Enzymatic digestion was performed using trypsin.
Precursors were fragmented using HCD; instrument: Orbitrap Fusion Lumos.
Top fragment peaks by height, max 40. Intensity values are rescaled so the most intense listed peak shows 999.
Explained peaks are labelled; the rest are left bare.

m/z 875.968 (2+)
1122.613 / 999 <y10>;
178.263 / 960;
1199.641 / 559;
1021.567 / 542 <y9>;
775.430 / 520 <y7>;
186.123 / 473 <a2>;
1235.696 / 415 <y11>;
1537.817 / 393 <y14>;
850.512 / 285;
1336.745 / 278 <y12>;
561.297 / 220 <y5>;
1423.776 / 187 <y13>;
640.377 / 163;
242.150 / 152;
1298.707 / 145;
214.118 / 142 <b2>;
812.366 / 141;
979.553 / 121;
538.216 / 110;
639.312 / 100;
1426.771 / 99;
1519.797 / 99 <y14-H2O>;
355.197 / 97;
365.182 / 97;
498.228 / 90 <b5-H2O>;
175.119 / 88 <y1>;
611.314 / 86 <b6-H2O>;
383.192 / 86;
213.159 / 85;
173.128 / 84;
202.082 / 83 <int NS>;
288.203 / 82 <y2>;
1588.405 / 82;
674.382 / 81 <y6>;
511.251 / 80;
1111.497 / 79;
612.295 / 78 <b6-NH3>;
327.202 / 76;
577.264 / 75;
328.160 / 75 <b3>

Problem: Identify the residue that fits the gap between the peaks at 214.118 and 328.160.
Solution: They sit 114.042 apart, and that matches asparagine (N) (residue mass 114.043).

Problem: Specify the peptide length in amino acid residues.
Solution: 16 residues long.

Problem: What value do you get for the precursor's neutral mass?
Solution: Using (m/z − 1.00728) × 2, the mass is 1749.921 Da.

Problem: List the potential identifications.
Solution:
#1 NVNSTLTFVTLSGELR (almost certain)
Likely co-fragmented peptide: VLIQVGYEPLPPTIGR, 2+, precursor 876.51. Ions: b2 213.159, y6 640.377, y8 850.512, y9 979.553, y11 1199.641, y12 1298.707, y13 1426.771